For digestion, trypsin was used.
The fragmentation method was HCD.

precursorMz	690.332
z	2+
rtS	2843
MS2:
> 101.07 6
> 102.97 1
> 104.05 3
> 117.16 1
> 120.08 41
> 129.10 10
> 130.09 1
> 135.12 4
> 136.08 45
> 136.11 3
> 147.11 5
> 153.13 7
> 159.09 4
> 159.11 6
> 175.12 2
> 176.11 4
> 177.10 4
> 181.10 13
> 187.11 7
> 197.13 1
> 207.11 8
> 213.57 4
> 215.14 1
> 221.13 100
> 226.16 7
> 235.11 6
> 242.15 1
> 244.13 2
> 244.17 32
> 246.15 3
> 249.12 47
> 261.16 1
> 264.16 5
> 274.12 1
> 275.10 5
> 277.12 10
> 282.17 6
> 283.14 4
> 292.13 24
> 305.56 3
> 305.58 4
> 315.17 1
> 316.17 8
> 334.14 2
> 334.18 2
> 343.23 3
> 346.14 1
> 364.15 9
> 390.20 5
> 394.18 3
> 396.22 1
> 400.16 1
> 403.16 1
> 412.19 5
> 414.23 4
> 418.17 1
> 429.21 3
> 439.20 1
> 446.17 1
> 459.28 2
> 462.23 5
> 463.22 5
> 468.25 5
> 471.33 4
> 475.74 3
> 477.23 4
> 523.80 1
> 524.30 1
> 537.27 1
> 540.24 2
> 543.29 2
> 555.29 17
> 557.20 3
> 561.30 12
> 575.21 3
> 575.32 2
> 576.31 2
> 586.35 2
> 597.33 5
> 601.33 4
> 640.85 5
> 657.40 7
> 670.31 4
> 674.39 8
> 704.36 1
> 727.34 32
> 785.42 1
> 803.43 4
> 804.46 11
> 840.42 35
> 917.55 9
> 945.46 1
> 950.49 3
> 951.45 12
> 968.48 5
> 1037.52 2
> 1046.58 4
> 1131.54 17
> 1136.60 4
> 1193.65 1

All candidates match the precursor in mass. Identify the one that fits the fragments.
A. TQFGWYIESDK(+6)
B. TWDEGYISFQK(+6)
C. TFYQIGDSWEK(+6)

Final answer: C, TFYQIGDSWEK(+6).

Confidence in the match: 99%
Fragment assignments:
Imm-Q: 101.07
Imm-F: 120.08
y1-H2O+: 135.12
Imm-Y: 136.08
y1-NH3+: 136.11
y1+: 153.13
Imm-W: 159.09
a2+: 221.13
int QI: 242.15
b2+: 249.12
y2-H2O+: 264.16
int SW: 274.12
y2+: 282.17
int YQ: 292.13
b3-H2O+: 394.18
int SWE: 403.16
b3+: 412.19
int FYQ: 439.20
int GDSW: 446.17
int YQIG: 462.23
y3+: 468.25
y8-H2O++: 475.74
y4-H2O+: 537.27
b4+: 540.24
y4+: 555.29
y5+: 670.31
y6+: 727.34
y7+: 840.42
y8-NH3+: 951.45
y8+: 968.48
y9+: 1131.54